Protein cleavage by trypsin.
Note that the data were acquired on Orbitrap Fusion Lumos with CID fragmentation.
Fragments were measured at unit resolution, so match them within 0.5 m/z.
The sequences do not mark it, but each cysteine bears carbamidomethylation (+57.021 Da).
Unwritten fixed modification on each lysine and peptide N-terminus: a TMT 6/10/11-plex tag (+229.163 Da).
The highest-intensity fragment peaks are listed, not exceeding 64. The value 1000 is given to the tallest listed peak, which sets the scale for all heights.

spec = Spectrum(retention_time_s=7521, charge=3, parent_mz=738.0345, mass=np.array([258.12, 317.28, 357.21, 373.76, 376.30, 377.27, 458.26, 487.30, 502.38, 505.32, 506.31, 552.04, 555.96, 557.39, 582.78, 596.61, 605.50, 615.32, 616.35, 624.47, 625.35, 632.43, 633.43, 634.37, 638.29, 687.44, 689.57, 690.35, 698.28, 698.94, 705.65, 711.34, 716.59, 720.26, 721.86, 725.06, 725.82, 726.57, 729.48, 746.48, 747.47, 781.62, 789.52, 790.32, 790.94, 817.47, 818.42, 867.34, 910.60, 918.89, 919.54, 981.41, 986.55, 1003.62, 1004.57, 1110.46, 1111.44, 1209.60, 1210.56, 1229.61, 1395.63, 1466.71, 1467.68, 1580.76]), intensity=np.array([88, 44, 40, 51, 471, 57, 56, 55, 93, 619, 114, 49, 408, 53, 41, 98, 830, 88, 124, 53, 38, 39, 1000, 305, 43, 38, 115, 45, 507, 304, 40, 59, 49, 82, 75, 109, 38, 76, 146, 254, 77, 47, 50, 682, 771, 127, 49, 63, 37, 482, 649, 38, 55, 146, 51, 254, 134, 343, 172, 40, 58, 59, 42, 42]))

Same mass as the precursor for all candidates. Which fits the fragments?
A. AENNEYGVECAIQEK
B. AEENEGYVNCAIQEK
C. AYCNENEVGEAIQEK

C
Count of matched b and y ions: 9 for A, 10 for B and 18 for C.

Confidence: almost certain, 99%
Labelled peaks: 633.43 -> y3, 605.50 -> b8^2, 790.32 -> b12^2, 505.32 -> y2, 698.28 -> b10^2, 918.89 -> b14^2, 376.30 -> y1, 555.96 -> b7^2, 1209.60 -> b8, 634.37 -> y3 isotope, 746.48 -> y4, 1110.46 -> b7, 1210.56 -> b8 isotope, 1003.62 -> y7, 1111.44 -> b7 isotope, 817.47 -> y5, 616.35 -> y9^2 or y3-NH3, 689.57 -> b10-H2O^2, 506.31 -> y2 isotope, 725.06 -> b11-H2O^2, 596.61 -> b8-H2O^2, 502.38 -> y7^2, 615.32 -> y3-H2O, 720.26 -> b4-H2O, 747.47 -> y4 isotope, 867.34 -> b5, 1466.71 -> b11, 1395.63 -> b10, 377.27 -> y1 isotope, 986.55 -> y7-NH3, 487.30 -> y2-H2O, 624.47 -> b3, 373.76 -> y4^2, 1004.57 -> y7 isotope, 818.42 -> y5 isotope, 552.04 -> y8^2, 781.62 -> b12-H2O^2, 317.28 -> y3^2, 1467.68 -> b11 isotope, 981.41 -> b6